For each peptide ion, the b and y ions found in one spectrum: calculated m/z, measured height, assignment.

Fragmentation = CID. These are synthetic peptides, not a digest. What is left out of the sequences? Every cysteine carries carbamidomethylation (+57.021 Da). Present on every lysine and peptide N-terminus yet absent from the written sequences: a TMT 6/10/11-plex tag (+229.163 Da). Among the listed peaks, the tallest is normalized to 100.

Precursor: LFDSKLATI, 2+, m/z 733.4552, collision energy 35
(343.25 m/z, 13) = b1
(490.32 m/z, 9) = b2
(525.32 m/z, 28) = b5++
(581.87 m/z, 52) = b6++
(605.35 m/z, 100) = b3
(617.38 m/z, 68) = b7++
(667.91 m/z, 42) = b8++
(692.38 m/z, 4) = b4
(774.53 m/z, 4) = y5
(861.56 m/z, 83) = y6
(976.59 m/z, 13) = y7
(1049.64 m/z, 1) = b5
(1123.66 m/z, 22) = y8
(1162.72 m/z, 2) = b6
(1233.76 m/z, 1) = b7

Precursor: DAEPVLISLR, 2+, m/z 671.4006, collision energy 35
(288.20 m/z, 3) = y2
(345.20 m/z, 33) = b1
(375.24 m/z, 4) = y3
(416.23 m/z, 16) = b2
(488.32 m/z, 7) = y4
(545.28 m/z, 84) = b3
(601.40 m/z, 6) = y5
(642.33 m/z, 6) = b4
(700.47 m/z, 3) = y6
(741.40 m/z, 45) = b5
(797.52 m/z, 100) = y7
(854.48 m/z, 47) = b6
(926.57 m/z, 17) = y8
(967.57 m/z, 30) = b7
(997.60 m/z, 46) = y9
(1054.60 m/z, 14) = b8
(1167.68 m/z, 9) = b9

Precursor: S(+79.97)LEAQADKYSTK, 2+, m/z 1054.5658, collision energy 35
(376.28 m/z, 24) = y1
(397.17 m/z, 3) = b1
(477.32 m/z, 5) = y2
(564.36 m/z, 9) = y3
(600.36 m/z, 1) = y6++
(639.30 m/z, 8) = b3
(699.90 m/z, 2) = y8++
(710.33 m/z, 5) = b4
(727.42 m/z, 11) = y4
(735.42 m/z, 13) = y9++
(799.94 m/z, 2) = y10++
(838.39 m/z, 6) = b5
(856.49 m/z, 24) = y11++
(866.93 m/z, 11) = b11++
(909.43 m/z, 7) = b6
(1024.45 m/z, 48) = b7
(1084.68 m/z, 100) = y5
(1199.70 m/z, 10) = y6
(1270.74 m/z, 13) = y7
(1381.71 m/z, 6) = b8
(1398.80 m/z, 7) = y8
(1469.84 m/z, 20) = y9
(1544.78 m/z, 3) = b9
(1598.88 m/z, 4) = y10
(1711.96 m/z, 5) = y11

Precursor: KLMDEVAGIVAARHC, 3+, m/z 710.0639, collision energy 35
(294.22 m/z, 3) = b1++
(316.11 m/z, 6) = y2
(350.76 m/z, 3) = b2++
(357.18 m/z, 1) = y6++
(413.72 m/z, 1) = y7++
(416.28 m/z, 6) = b3++
(442.23 m/z, 2) = y8++
(472.21 m/z, 4) = y3
(473.79 m/z, 52) = b4++
(477.75 m/z, 2) = y9++
(527.28 m/z, 2) = y10++
(538.31 m/z, 69) = b5++
(543.25 m/z, 12) = y4
(587.43 m/z, 9) = b1
(587.85 m/z, 61) = b6++
(591.81 m/z, 5) = y11++
(614.28 m/z, 23) = y5
(623.37 m/z, 48) = b7++
(649.32 m/z, 3) = y12++
(651.88 m/z, 100) = b8++
(700.51 m/z, 11) = b2
(713.35 m/z, 2) = y6
(714.84 m/z, 2) = y13++
(757.95 m/z, 24) = b10++
(771.38 m/z, 1) = y14++
(793.47 m/z, 9) = b11++
(826.44 m/z, 9) = y7
(828.99 m/z, 8) = b12++
(831.55 m/z, 3) = b3
(883.46 m/z, 30) = y8
(907.04 m/z, 12) = b13++
(946.58 m/z, 5) = b4
(954.49 m/z, 22) = y9
(975.57 m/z, 13) = b14++
(1053.56 m/z, 6) = y10
(1075.62 m/z, 3) = b5
(1174.69 m/z, 3) = b6
(1182.60 m/z, 12) = y11
(1245.73 m/z, 2) = b7
(1297.63 m/z, 2) = y12
(1302.75 m/z, 2) = b8
(1428.67 m/z, 1) = y13

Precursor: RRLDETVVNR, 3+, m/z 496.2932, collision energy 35
(175.12 m/z, 15) = y1
(271.69 m/z, 15) = b2++
(289.16 m/z, 3) = y2
(328.23 m/z, 12) = b3++
(359.20 m/z, 2) = y6++
(385.75 m/z, 100) = b4++
(386.27 m/z, 32) = b1
(388.23 m/z, 5) = y3
(416.71 m/z, 5) = y7++
(450.27 m/z, 17) = b5++
(473.25 m/z, 8) = y8++
(542.37 m/z, 3) = b2
(550.32 m/z, 10) = b7++
(551.30 m/z, 5) = y9++
(588.35 m/z, 17) = y5
(599.86 m/z, 13) = b8++
(655.46 m/z, 5) = b3
(656.88 m/z, 38) = b9++
(717.39 m/z, 50) = y6
(832.42 m/z, 3) = y7
(945.50 m/z, 3) = y8

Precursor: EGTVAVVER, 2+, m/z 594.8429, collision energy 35
(175.12 m/z, 15) = y1
(251.65 m/z, 3) = y4++
(287.17 m/z, 8) = y5++
(304.16 m/z, 4) = y2
(359.21 m/z, 24) = b1
(387.23 m/z, 3) = y7++
(403.23 m/z, 6) = y3
(416.23 m/z, 8) = b2
(502.30 m/z, 7) = y4
(517.28 m/z, 21) = b3
(573.34 m/z, 49) = y5
(616.35 m/z, 32) = b4
(672.40 m/z, 15) = y6
(687.39 m/z, 83) = b5
(773.45 m/z, 10) = y7
(786.46 m/z, 100) = b6
(830.47 m/z, 63) = y8
(885.52 m/z, 53) = b7
(1014.57 m/z, 70) = b8

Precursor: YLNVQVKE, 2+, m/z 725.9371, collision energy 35
(393.23 m/z, 52) = b1
(416.26 m/z, 1) = y5++
(505.32 m/z, 48) = y2
(506.32 m/z, 41) = b2
(529.82 m/z, 1) = y7++
(604.39 m/z, 38) = y3
(620.36 m/z, 52) = b3
(652.41 m/z, 100) = b7++
(719.43 m/z, 19) = b4
(732.45 m/z, 18) = y4
(831.51 m/z, 26) = y5
(847.49 m/z, 40) = b5
(945.56 m/z, 56) = y6
(946.56 m/z, 52) = b6
(1058.64 m/z, 54) = y7

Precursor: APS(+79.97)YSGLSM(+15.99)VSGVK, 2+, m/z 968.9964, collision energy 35
(301.21 m/z, 74) = b1
(376.28 m/z, 100) = y1
(398.26 m/z, 5) = b2
(475.34 m/z, 12) = y2
(476.77 m/z, 2) = y7++
(532.37 m/z, 46) = y3
(533.31 m/z, 13) = y8++
(561.82 m/z, 2) = y9++
(565.26 m/z, 10) = b3
(605.34 m/z, 4) = y10++
(619.40 m/z, 73) = y4
(686.87 m/z, 9) = y11++
(718.47 m/z, 45) = y5
(728.32 m/z, 11) = b4
(770.37 m/z, 92) = y12++
(815.35 m/z, 18) = b5
(818.90 m/z, 49) = y13++
(865.50 m/z, 39) = y6
(872.38 m/z, 23) = b6
(952.53 m/z, 48) = y7
(985.46 m/z, 26) = b7
(1065.62 m/z, 18) = y8
(1072.49 m/z, 4) = b8
(1122.64 m/z, 65) = y9
(1209.67 m/z, 67) = y10
(1219.53 m/z, 6) = b9
(1318.60 m/z, 21) = b10
(1372.73 m/z, 87) = y11
(1405.63 m/z, 8) = b11
(1462.65 m/z, 6) = b12
(1539.73 m/z, 71) = y12
(1561.72 m/z, 33) = b13
(1636.79 m/z, 56) = y13